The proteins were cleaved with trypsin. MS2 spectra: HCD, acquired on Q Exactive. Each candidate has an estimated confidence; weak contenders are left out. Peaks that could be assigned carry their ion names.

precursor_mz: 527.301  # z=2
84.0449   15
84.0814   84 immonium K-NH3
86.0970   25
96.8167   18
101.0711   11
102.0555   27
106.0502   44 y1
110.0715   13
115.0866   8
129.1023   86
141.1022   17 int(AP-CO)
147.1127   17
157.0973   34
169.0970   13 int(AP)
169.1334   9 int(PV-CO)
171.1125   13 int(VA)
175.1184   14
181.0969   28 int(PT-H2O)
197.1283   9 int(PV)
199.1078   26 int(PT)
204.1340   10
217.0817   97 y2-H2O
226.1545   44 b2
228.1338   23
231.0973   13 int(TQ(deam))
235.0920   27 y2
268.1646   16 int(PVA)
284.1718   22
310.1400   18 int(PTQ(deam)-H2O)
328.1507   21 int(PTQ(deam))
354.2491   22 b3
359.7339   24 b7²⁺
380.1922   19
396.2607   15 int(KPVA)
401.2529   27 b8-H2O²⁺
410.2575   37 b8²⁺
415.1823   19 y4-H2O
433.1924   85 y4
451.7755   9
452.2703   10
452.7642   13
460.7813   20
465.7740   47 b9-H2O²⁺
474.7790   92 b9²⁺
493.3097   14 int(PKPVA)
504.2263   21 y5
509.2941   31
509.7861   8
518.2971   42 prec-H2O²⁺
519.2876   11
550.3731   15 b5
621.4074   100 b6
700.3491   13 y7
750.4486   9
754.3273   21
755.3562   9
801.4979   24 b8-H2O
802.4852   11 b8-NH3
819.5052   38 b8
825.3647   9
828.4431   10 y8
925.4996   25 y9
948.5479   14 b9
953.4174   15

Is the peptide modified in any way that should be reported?
Yes - deamidation on Q9.

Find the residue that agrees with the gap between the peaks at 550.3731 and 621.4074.
The interval measures 71.0343 and matches alanine (A), residue mass 71.0371.

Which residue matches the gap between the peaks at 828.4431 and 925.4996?
For a gap of 97.0565, the match is proline (P), with residue mass 97.0528.

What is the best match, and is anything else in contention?
KPKPVAPTQ(deam)S
Probability correct: 0.99

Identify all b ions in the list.
b2, b3, b5, b6, b7, b8 and b9.

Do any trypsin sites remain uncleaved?
None present.